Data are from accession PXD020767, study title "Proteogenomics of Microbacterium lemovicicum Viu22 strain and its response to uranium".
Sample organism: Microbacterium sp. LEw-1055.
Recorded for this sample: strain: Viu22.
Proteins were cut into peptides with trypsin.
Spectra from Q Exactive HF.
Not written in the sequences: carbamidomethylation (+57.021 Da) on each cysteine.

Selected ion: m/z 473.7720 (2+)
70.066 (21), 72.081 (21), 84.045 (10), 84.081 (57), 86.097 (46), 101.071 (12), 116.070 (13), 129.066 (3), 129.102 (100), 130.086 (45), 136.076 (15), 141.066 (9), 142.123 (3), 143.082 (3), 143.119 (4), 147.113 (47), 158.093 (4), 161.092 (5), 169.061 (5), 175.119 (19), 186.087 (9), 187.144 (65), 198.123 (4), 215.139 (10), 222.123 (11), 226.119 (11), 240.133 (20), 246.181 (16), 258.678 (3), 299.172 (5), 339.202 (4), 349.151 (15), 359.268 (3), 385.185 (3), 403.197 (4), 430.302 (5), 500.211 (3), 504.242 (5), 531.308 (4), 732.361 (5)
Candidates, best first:
- [Gln->pyro-Glu]-QKYNALVK (prob. 75%)
- [Gln->pyro-Glu]-QKYNAIVK (prob. 20%)
Neutral mass: 945.529 Da
Matched peaks, assuming the first:
ion	m/z
y1-H2O	129.102
imm(K-NH3)	84.081
y1	147.113
imm(L/I)	86.097
y1-NH3	130.086
imm(V)	72.081
b2	240.133
y2	246.181
imm(Y)	136.076
internal-YNA	349.151
imm(Q)	101.071
b2-H2O	222.123
a1	84.045
internal-NAL	299.172
y4	430.302
b3	403.197
b4-NH3	500.211
b3-H2O	385.185
y3	359.268